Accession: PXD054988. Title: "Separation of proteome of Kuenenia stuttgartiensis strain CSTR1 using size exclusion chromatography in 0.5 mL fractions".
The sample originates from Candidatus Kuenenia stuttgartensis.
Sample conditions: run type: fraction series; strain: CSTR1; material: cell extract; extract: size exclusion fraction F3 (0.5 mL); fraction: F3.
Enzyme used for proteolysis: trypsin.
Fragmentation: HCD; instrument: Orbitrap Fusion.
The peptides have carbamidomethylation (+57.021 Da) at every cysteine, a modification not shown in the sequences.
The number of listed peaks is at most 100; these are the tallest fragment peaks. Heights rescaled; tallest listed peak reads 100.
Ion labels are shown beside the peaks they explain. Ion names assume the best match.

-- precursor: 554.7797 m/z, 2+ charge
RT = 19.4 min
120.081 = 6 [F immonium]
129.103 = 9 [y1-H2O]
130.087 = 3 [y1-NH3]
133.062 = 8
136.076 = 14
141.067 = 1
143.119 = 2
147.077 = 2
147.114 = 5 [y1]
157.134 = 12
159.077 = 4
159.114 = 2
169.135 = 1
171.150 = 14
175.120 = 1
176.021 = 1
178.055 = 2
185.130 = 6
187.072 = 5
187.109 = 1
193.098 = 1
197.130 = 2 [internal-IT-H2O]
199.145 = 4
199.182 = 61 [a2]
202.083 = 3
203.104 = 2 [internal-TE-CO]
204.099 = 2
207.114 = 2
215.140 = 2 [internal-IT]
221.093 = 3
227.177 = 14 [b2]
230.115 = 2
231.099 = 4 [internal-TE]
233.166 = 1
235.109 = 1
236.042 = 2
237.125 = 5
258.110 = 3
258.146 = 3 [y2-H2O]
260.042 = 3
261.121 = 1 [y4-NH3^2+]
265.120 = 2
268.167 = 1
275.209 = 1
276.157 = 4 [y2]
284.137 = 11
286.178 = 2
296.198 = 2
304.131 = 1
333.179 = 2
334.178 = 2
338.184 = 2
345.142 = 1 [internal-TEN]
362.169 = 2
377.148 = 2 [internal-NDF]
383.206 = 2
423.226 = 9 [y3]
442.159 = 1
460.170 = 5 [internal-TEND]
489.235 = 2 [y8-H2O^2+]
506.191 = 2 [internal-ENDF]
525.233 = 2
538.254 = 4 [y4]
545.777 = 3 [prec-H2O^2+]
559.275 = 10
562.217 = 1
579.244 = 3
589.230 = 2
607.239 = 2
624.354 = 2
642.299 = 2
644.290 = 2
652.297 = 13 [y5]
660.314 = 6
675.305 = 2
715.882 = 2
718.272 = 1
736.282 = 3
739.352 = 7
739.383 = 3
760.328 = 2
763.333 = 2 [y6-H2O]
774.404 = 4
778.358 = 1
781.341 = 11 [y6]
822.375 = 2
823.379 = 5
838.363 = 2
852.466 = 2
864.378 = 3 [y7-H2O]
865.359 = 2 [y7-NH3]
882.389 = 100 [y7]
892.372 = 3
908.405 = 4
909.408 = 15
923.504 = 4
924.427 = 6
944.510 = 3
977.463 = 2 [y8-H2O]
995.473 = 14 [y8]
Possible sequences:
* IITENDFEK, probability 0.99
Formula: C49H77N11O18; Calculated monoisotopic mass: 1107.5448 Da; Error: +0.0 ppm; Measured neutral mass: 1107.545 Da; Order not shown by the fragments: none